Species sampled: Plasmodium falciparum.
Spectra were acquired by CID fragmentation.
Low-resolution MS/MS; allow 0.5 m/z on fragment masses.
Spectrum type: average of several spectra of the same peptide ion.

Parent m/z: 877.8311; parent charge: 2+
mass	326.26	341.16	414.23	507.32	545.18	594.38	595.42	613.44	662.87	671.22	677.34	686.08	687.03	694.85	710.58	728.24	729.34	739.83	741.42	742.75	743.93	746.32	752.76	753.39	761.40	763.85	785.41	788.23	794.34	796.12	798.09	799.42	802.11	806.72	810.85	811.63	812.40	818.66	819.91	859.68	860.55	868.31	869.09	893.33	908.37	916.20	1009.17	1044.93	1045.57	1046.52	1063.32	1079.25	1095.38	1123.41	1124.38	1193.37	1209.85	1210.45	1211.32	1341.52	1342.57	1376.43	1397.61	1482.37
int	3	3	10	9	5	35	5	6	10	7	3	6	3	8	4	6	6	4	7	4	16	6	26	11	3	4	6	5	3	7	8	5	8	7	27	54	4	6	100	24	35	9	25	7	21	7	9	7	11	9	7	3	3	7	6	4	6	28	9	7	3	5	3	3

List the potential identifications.
SYYMSNTS(ph)FSQM(ox)GR, probability 0.95

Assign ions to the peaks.
414.23 b3; 507.32 y4; 545.18 b4; 594.38 y5; 595.42 y5 iso1; 728.24 b6-18; 729.34 b6-17; 741.42 y6; 743.93 y12-18^2; 746.32 b6; 752.76 y12^2; 785.41 y13-98^2; 869.09 precursor-18^2; 908.37 y7; 1123.41 y9; 1124.38 y9 iso1; 1210.45 y10; 1211.32 y10 iso1; 1341.52 y11; 1342.57 y11 iso1; 1376.43 b11

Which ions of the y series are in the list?
y4, y5, y6, y7, y9, y10, y11 and y12.